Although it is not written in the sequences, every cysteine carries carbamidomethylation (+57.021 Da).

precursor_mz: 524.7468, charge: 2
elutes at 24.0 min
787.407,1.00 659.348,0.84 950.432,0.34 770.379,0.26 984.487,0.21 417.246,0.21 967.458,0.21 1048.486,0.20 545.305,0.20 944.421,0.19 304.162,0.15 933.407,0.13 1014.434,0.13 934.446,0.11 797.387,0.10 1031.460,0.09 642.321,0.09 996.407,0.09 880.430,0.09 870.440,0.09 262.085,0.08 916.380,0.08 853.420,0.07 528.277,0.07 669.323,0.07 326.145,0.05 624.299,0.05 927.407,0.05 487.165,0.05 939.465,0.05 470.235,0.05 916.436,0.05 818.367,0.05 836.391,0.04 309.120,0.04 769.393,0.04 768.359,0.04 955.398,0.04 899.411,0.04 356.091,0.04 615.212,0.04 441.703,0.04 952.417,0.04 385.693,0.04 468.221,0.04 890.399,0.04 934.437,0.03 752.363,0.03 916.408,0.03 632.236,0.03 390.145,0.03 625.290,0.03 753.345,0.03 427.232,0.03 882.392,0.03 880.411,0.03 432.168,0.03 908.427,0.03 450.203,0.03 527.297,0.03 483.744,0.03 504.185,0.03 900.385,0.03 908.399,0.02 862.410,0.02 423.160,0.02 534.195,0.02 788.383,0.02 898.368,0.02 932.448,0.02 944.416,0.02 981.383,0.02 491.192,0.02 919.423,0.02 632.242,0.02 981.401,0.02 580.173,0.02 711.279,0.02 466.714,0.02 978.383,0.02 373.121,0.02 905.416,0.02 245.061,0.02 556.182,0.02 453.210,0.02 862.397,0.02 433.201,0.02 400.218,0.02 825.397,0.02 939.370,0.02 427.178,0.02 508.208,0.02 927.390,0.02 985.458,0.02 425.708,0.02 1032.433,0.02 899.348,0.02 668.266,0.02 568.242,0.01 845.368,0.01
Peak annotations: 304.16 y2, 417.25 y3, 545.31 y4, 659.35 y5, 787.41 y6, 934.44 y7, 262.09 b2, 390.15 b3, 504.19 b4, 632.24 b5, 400.22 y3-NH3, 527.30 y4-H2O, 528.28 y4-NH3, 642.32 y5-NH3, 769.39 y6-H2O, 770.38 y6-NH3, 385.69 y6-NH3++, 870.44 y7-CH4SO, 916.44 y7-H2O, 245.06 b2-NH3, 326.15 b3-CH4SO, 373.12 b3-NH3, 487.17 b4-NH3, 1048.49 parent
Proposed sequence: NM(ox)QNQLER (99%)
PTMs: oxidation on M2
Molecular formula: C40H69N15O16S
Calculated monoisotopic mass: 1047.4767 Da
Matched intensity: 50%
Bond coverage: 6 of 7
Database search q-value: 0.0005
Protein: Virion protein (A0A6M4B745)
Location: 116-123
Neutral mass: 1047.479 Da
Stretches of unproven order: E7-R8

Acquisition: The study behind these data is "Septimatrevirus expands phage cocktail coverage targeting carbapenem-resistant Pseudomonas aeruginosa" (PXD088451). Proteolysis was carried out with trypsin. Which instrument? timsTOF HT.